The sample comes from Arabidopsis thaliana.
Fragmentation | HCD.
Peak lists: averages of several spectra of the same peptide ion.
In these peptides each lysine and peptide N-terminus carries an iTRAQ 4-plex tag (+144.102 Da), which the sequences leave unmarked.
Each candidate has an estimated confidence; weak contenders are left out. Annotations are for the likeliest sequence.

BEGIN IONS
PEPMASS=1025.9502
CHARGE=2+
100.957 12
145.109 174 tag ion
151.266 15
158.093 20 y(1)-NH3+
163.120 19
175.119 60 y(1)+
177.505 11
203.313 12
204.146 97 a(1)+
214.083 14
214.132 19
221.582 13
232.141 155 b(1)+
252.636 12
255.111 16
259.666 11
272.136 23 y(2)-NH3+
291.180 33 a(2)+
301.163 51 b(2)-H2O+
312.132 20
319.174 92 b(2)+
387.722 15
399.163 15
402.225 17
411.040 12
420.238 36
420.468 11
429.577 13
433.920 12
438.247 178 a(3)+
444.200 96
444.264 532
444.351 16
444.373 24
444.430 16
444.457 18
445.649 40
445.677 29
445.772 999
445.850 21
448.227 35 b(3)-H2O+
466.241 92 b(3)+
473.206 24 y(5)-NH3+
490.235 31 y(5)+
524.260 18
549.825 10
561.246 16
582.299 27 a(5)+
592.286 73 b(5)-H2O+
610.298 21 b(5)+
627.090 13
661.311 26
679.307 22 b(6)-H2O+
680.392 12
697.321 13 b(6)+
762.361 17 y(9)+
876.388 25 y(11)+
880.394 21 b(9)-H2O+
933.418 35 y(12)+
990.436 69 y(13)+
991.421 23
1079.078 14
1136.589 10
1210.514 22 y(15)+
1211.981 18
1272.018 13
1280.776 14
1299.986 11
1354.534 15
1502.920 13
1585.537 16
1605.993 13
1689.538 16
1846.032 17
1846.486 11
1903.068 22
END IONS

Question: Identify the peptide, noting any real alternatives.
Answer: SSFGSSGSGYGGGGGSGAGSGNR
Match confidence: high, 99%
Other contenders: none

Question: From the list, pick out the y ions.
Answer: y1, y5, y9, y11, y12, y13 and y15.

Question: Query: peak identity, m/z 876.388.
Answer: The ion y(11)+ accounts for m/z 876.388: the last 11 residues (GGGSGAGSGNR), charge 1+.